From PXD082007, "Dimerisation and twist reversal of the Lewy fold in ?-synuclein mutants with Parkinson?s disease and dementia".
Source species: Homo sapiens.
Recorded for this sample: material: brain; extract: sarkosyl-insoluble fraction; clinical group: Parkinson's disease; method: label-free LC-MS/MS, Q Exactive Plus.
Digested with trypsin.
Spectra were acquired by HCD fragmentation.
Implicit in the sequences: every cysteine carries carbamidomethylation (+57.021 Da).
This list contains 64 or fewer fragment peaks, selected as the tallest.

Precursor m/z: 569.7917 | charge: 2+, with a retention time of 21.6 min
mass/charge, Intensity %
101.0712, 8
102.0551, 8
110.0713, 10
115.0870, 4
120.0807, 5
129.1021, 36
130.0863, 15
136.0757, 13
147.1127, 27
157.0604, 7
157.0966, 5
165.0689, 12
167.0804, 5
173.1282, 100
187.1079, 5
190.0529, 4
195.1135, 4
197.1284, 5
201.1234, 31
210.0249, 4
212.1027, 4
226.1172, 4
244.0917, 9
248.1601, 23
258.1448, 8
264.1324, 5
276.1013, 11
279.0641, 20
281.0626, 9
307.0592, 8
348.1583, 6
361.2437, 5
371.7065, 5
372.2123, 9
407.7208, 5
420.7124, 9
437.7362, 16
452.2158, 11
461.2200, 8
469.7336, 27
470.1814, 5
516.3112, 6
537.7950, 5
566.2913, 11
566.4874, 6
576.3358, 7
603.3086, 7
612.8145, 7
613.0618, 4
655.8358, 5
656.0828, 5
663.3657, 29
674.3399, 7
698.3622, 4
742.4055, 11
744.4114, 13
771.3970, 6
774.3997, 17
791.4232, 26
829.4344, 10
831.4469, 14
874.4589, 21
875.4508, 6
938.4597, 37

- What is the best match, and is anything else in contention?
  SIM(ox)QSNTLTK (prob. 99%)

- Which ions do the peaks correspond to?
  y1: 147.1127
y2: 248.1601
y3: 361.2437
y5: 576.3358
y6: 663.3657
y7: 791.4232
y8: 938.4597
y8^2: 469.7336
b2: 201.1234
b3: 348.1583
y1-H2O: 129.1021
y1-NH3: 130.0863
y7-NH3: 774.3997
y8-CH4SO: 874.4589
y8-CH4SO^2: 437.7362
y8-NH3^2: 461.2200
a2: 173.1282
parent-CH4SO^2: 537.7950
int M(ox)Q: 276.1013
immonium Q: 101.0712

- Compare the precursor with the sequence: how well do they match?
  The expected m/z is 569.7923, making the error -1.0 ppm.